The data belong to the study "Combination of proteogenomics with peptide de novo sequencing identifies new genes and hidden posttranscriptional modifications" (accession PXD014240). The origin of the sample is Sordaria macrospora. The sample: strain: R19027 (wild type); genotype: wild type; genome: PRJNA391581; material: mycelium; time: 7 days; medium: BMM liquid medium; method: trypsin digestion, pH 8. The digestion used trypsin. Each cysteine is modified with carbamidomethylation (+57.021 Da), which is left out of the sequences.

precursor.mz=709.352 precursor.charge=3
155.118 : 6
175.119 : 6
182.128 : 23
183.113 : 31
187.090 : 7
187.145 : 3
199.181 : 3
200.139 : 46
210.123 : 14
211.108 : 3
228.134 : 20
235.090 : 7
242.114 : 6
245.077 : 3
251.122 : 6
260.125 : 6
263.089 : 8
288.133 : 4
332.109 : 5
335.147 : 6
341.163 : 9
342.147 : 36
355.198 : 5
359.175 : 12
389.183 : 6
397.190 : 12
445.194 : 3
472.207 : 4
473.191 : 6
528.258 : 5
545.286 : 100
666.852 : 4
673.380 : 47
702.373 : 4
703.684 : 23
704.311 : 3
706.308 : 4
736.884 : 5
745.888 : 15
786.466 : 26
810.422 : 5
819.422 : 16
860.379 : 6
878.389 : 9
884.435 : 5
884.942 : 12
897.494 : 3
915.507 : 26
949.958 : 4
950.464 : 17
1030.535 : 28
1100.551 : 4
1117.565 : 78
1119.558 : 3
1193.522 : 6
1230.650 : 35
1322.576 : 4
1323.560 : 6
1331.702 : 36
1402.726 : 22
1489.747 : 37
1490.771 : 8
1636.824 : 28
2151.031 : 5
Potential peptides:
1) QVMMFSATLSDEIKPICR | 0.99
Elemental formula: C91H152N24O28S3
Theoretical neutral mass: 2125.0370 Da
Bond coverage: 14 of 17
From protein: ATP-dependent RNA helicase SUB2 (SMACR_05233, A0A8S8ZT97)
Identified fragments: y4 = 545.29, y9 = 1117.57, y5 = 673.38, a2 = 200.14, b3-NH3 = 342.15, y11 = 1331.70, y10 = 1230.65, y14 = 1636.82, y8 = 1030.54, y7 = 915.51, y6 = 786.47, precursor-NH3³⁺ = 703.68, y12 = 1402.73, b2 = 228.13, b2-H2O = 210.12, b3 = 359.18, b3-H2O = 341.16, b8-H2O = 878.39, internal-MM = 263.09, internal-SAT = 260.13, internal-SAT-H2O = 242.11, y1 = 175.12, b4-NH3 = 473.19, y2 = 335.15, b11-H2O = 1193.52, b12-NH3 = 1323.56, y15²⁺ = 884.44, y4-NH3 = 528.26, internal-SDE = 332.11, b12-H2O = 1322.58, y16²⁺ = 949.96, y9-NH3 = 1100.55, b6-H2O = 706.31, b4-H2O = 472.21, y7-H2O = 897.49, internal-LSDE = 445.19, internal-DE = 245.08, b2-NH3 = 211.11